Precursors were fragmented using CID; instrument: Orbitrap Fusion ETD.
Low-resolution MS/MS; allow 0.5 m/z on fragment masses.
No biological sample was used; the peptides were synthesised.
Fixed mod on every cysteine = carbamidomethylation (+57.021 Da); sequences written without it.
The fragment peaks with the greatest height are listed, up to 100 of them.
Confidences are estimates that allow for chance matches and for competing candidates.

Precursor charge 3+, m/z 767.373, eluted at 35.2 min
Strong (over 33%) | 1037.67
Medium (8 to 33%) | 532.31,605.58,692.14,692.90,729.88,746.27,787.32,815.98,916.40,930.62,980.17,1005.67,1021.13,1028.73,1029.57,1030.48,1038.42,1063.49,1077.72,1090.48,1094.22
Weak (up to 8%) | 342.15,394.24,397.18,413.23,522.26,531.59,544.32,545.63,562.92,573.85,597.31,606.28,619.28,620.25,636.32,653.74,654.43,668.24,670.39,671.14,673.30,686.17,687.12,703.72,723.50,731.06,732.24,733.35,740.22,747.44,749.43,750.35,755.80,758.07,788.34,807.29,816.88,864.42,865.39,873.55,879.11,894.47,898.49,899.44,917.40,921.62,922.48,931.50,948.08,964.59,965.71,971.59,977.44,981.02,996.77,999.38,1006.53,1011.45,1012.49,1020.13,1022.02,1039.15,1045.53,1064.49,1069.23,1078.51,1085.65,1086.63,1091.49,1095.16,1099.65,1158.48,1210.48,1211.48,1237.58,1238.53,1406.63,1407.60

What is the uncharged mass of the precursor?
2299.097 Da, where the mass equals 3 times (m/z − 1.00728).

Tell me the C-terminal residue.
K, that is, lysine.

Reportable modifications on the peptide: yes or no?
Yes, the following: oxidation on M16.

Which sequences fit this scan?
- IIDVNDHSPVFFENEM(ox)HLK - very strong

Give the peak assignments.
m/z 342.15: b3
m/z 397.18: y3
m/z 532.31: y8^2
m/z 605.58: y9^2
m/z 619.28: b11^2
m/z 670.39: b6
m/z 673.30: y5
m/z 692.14: y17^3
m/z 729.88: y18^3
m/z 787.32: y6
m/z 788.34: y6 iso1
m/z 815.98: y13^2
m/z 894.47: b8
m/z 916.40: y7
m/z 917.40: y7 iso1
m/z 930.62: y15^2
m/z 980.17: y16^2
m/z 1021.13: b17^2
m/z 1037.67: y17^2
m/z 1063.49: y8
m/z 1064.49: y8 iso1
m/z 1077.72: b18^2
m/z 1090.48: b10
m/z 1091.49: b10 iso1
m/z 1094.22: y18^2
m/z 1210.48: y9
m/z 1211.48: y9 iso1
m/z 1237.58: b11
m/z 1238.53: b11 iso1
m/z 1406.63: y11
m/z 1407.60: y11 iso1

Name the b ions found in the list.
b3, b6, b8, b10, b11, b17 and b18.